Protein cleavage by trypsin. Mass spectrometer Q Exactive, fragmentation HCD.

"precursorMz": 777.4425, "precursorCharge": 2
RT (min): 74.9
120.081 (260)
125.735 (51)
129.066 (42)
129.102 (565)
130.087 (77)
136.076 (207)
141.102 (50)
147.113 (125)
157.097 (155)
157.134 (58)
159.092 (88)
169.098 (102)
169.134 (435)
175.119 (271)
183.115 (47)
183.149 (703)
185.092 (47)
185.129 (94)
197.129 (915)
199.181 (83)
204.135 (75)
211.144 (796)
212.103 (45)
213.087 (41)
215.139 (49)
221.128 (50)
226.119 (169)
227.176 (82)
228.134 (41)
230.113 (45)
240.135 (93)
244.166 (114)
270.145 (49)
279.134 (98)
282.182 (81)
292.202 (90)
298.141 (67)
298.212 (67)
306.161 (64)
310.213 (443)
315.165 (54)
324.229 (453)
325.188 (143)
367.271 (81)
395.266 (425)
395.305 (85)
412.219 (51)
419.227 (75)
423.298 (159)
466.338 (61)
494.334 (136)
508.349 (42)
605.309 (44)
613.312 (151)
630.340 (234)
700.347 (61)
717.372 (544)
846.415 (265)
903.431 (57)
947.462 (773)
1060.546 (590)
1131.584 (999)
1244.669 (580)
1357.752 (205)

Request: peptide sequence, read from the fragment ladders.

A neutral mass of 1552.870 Da follows from the precursor at m/z 777.4425 with charge 2+.

From the C-terminus, the y series, with water plus one proton (19.018) as its origin:
y1 175.119: +156.101 = R
y2 306.161: +131.042 = M
y ion 630.340: +324.179 = a gap of unknown composition
y ion 717.372: +87.032 = S
y ion 846.415: +129.043 = E
y ion 947.462: +101.047 = T
y ion 1060.546: +113.084 = L/I
y ion 1131.584: +71.038 = A
y ion 1244.669: +113.085 = L/I
y ion 1357.752: +113.083 = L/I
From the final y ion to the full peptide (MH+): 196.13 = a gap consistent with P + V

b ladder, read from the N-terminal end, beginning with a proton (1.007):
b2 197.129: +196.122 = a gap consistent with P + V
b3 310.213: +113.084 = L/I
b4 423.298: +113.085 = L/I
b5 494.334: +71.036 = A

These steps get as far as (196.122 Da)LLALTES(324.179 Da)MR, leaving the gaps open. Each L may be isoleucine.

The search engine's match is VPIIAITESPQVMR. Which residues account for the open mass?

196.122 Da is VP, whose residues add up to 196.121.
324.179 Da is PQV, whose residues add up to 324.180.
Total: 1552.865 Da calculated, 1552.870 Da from the precursor.

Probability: 99%
What each peak is: internal SP-CO at 157.097, internal IA-CO at 157.134, a2 at 169.134, y1 at 175.119, internal PI-CO at 183.149, internal SP at 185.092, internal IA at 185.129, b2 at 197.129, internal II-CO at 199.181, internal PI at 211.144, internal IT at 215.139, internal PQ at 226.119, internal II at 227.176, internal QV at 228.134, b3-H2O at 292.202, internal IIA at 298.212, y2 at 306.161, b3 at 310.213, internal PII at 324.229, internal PQV at 325.188, internal PIIA at 395.266, a4 at 395.305, internal SPQV at 412.219, b4 at 423.298, a5 at 466.338, b5 at 494.334, internal PIIAI at 508.349, y5-NH3 at 613.312, y5 at 630.340, y6-NH3 at 700.347, y6 at 717.372, y7 at 846.415, y8 at 947.462, y9 at 1060.546, y10 at 1131.584, y11 at 1244.669, y12 at 1357.752